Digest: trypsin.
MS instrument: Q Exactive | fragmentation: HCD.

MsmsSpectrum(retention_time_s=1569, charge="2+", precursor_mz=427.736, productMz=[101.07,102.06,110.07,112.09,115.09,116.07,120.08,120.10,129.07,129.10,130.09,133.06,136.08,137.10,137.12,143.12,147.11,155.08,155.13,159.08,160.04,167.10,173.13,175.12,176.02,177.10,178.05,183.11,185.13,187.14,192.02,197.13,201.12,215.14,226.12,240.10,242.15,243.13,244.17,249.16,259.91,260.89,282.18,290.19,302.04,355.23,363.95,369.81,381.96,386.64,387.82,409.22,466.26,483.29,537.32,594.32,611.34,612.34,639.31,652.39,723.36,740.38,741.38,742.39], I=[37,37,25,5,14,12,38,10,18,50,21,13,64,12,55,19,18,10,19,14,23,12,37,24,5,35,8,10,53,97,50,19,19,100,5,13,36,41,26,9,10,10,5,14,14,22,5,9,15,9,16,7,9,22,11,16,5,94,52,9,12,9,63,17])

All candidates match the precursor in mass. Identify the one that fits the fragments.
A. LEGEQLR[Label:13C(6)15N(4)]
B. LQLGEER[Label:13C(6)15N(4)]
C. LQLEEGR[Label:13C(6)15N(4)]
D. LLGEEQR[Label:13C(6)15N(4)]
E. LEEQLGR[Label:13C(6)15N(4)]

Pick E, LEEQLGR[Label:13C(6)15N(4)]. Matches (b and y ions) = 4 for A, 4 for B, 4 for C, 2 for D and 7 for E.

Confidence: very strong, 99%
Matched peaks:
mz,ion
101.07,immonium Q
102.06,immonium E
185.13,y1
215.14,a2
242.15,y2
243.13,b2
355.23,y3
466.26,y4-NH3
483.29,y4
594.32,y5-H2O
612.34,y5
741.38,y6